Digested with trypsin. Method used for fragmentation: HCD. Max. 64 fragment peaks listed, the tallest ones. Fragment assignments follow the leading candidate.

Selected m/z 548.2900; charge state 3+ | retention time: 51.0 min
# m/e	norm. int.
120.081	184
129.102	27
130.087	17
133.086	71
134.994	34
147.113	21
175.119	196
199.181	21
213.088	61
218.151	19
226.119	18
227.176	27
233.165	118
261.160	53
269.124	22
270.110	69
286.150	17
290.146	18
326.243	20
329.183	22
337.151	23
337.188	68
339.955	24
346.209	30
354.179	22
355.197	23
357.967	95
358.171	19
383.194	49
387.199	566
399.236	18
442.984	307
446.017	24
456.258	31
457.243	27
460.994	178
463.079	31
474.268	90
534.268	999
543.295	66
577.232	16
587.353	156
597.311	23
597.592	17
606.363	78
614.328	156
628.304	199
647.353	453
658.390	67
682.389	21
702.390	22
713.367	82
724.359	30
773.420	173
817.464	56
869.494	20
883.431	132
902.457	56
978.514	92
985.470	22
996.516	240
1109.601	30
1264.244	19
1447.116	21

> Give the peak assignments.
147.113 is y1 +K; 218.151 is y2 +A; 346.209 is y3 +Q; 474.268 is y4 +Q; 587.353 is y5 +L; 658.390 is y6 +A; 773.420 is y7 +D; 902.457 is y8 +E; 286.150 is b2 +[+43.0058]-NK; 399.236 is b3 +L; 628.304 is b5 +ND; 985.470 is b8 +LED; 129.102 is y1-H2O; 130.087 is y1-NH3; 329.183 is y3-NH3; 456.258 is y4-H2O; 457.243 is y4-NH3; 269.124 is b2-NH3; 724.359 is b6-NH3

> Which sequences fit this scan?
[+43.0058]-NKLNDLEDALQQAK [90%]

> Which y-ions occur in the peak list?
y1, y2, y3, y4, y5, y6, y7 and y8.

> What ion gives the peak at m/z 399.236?
The peak at m/z 399.236 is b3: the first 3 residues (NKL), charge 1+.